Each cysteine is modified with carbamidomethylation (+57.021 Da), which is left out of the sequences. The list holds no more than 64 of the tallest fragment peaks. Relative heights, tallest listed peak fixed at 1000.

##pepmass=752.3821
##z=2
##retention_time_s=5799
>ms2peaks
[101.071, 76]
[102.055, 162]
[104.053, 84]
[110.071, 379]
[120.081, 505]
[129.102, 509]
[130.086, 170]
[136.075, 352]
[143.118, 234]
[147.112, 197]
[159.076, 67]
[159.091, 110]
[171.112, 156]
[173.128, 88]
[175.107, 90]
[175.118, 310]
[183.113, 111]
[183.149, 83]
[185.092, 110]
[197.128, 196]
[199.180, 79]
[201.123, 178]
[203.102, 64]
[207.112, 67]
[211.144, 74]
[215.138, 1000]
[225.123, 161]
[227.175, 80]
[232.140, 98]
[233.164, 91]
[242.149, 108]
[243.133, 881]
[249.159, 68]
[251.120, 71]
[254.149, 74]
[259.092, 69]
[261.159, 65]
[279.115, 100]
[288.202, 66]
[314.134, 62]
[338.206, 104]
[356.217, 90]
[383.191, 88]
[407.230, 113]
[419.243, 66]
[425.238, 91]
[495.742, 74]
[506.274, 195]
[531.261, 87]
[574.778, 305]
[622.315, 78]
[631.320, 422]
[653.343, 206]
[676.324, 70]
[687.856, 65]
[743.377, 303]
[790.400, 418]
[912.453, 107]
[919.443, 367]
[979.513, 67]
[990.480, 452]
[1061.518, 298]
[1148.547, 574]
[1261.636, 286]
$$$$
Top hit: EIISAAEHFSMIR (confidence 65%); or EILSAAEHFSMIR (confidence 30%)
Precursor neutral mass: 1502.750 Da
Matched peaks (best match): a1 102.06; immonium M 104.05; immonium H 110.07; immonium F 120.08; SA internal 159.08; IS-CO internal 173.13; y1 175.12; IS-H2O internal 183.11; II-CO internal 199.18; IS internal 201.12; a2 215.14; b2-H2O 225.12; II internal 227.18; b2 243.13; y2 288.20; b3-H2O 338.21; b3 356.22; y3 419.24; b4-H2O 425.24; y8²⁺ 495.74; y4 506.27; y9²⁺ 531.26; y10²⁺ 574.78; y11-H2O²⁺ 622.32; y11²⁺ 631.32; y5 653.34; y12²⁺ 687.86; precursor-H2O²⁺ 743.38; y6 790.40; y7 919.44; y8 990.48; y9 1061.52; y10 1148.55; y11 1261.64

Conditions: The sample derives from Homo sapiens. The sample: method: strong cation exchange fractionation; extract: strong cation exchange peptide fraction; fraction: SCX fraction X. Proteins were subjected to digestion with trypsin. Tandem mass spectra were obtained by HCD.